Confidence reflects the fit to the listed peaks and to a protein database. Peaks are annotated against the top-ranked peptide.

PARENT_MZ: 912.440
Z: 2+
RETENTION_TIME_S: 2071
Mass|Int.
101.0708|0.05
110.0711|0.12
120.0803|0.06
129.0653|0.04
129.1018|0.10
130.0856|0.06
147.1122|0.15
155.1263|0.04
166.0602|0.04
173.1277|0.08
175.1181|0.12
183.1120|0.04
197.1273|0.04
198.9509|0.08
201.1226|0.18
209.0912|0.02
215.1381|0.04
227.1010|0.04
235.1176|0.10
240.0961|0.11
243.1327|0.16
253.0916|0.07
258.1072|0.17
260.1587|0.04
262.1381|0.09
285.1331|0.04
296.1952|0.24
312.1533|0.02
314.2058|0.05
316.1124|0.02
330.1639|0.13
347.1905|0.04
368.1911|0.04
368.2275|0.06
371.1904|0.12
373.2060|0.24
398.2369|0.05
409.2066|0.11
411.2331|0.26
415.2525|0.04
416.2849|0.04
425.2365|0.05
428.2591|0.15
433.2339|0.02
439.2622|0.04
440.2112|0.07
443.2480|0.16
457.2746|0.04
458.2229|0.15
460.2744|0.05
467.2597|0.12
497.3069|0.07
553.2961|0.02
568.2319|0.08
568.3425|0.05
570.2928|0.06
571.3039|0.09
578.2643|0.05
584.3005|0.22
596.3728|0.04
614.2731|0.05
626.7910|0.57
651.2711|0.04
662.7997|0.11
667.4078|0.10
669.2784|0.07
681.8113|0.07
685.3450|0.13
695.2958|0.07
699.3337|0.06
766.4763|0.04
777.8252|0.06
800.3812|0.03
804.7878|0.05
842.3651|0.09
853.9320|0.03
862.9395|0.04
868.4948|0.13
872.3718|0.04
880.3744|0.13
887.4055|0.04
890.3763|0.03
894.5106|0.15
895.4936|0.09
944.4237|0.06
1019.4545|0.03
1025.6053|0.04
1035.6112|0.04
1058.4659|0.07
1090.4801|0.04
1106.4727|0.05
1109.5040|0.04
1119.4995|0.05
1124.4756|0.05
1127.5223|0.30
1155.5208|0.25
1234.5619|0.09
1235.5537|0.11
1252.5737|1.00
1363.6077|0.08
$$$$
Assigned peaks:
ion	m/z
y12	1252.5737
y12++	626.7910
y11	1155.5208
b3-H2O	296.1952
y3	373.2060
y5	584.3005
b2	201.1226
internal EQ	258.1072
b4	443.2480
internal LE	243.1327
y1	147.1122
internal SLEQ	458.2229
y6	685.3450
internal SLE	330.1639
internal LEQ	371.1904
y12-NH3	1235.5537
internal EQ-H2O	240.0961
y1-H2O	129.1018
y12-H2O	1234.5619
b5	571.3039
internal PPNGSD	568.2319
y13-NH3	1363.6077
a2	173.1277
y10	1058.4659
y13-H2O++	681.8113
y1-NH3	130.0856
y9	944.4237
b3	314.2058
imm(Q)	101.0708
b4-H2O	425.2365
y11++	578.2643
internal PE	227.1010
a4	415.2525
y8	887.4055
b2-H2O	183.1120
internal LE-CO	215.1381
y7	800.3812
b5-H2O	553.2961
internal SLE-H2O	312.1533
internal PE-H2O	209.0912
Putative peptide: ISLEQPPNGSDTPNPEK at M+1, probability 90%
Elemental formula: C77H123N21O30
Matched intensity: 56%
Bond coverage: 13 of 16
Protein's organism: Homo sapiens
Observed mass: 1822.865 Da (M+1 peak)

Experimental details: Sample from Homo sapiens. Sample conditions: strain: HEK293; material: cells; extract: total proteome; method: SILAC labelling; fraction: 10. Proteins were subjected to digestion with trypsin. Fragmentation was done with HCD.